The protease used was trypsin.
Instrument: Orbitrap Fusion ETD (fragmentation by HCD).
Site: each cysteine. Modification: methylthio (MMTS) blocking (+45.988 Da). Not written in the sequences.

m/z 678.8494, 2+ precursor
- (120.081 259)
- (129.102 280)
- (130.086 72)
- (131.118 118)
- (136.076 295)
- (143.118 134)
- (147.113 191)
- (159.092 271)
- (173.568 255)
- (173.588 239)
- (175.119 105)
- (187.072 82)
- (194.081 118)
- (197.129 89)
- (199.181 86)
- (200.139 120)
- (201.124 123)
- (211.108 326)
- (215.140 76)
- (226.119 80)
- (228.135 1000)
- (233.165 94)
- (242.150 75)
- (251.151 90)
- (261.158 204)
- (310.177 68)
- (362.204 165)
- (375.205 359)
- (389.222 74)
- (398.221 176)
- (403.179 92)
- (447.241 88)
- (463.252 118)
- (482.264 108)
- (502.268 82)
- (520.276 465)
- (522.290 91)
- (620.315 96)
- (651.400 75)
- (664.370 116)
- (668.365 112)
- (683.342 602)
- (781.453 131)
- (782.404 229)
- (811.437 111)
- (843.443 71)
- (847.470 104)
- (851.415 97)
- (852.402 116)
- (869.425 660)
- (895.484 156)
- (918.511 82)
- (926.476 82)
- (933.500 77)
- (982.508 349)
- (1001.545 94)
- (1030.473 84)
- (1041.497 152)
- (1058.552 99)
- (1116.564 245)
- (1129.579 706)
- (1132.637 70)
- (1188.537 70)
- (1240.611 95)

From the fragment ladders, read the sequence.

The precursor appears at m/z 678.8494 with charge 2+; its neutral mass is 1355.684 Da.

y ions, from the C-terminus, starting at water plus a proton (19.018):
y1 147.113: +128.095 = K
y2 261.158: +114.045 = N
y3 362.204: +101.046 = T
y4 463.252: +101.048 = T
y5 520.276: +57.024 = G
y6 683.342: +163.066 = Y
y7 869.425: +186.083 = W
y8 982.508: +113.083 = L/I
y9 1129.579: +147.071 = F
What is left from the last y ion to MH+: 227.11 = maybe L/I + N, or Q + V; order not shown

b ladder, starting at 1.007 for a proton, read from the N-terminus:
b2 228.135: +227.128 = maybe A + R, or L/I + N, or Q + V; order not shown
b3 375.205: +147.070 = F

Putting the steps together: (227.128 Da)FLWYGTTNK. This is not a full sequence. Any L could be I.

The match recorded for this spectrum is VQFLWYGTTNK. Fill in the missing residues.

VQ weighs 227.127, for the gap of 227.128.
Calculated mass 1355.687 Da; observed 1355.684 Da.

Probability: 99%
Assignments:
120.081,immonium F
129.102,y1-H2O
130.086,y1-NH3
136.076,immonium Y
147.113,y1
159.092,immonium W
200.139,a2
211.108,b2-NH3
228.135,b2
261.158,y2
362.204,y3
375.205,b3
389.222,int. QFL
447.241,int. FLW
463.252,y4
502.268,y5-H2O
520.276,y5
620.315,y10-H2O^2
683.342,y6
851.415,y7-H2O
852.402,y7-NH3
869.425,y7
982.508,y8
1129.579,y9
1240.611,y10-NH3
Probably co-isolated: AVM(+15.99)DDFAAFVEK (2+, m/z 679.82): y6 664.370, y7 811.437, y9 1041.497, y10 1188.537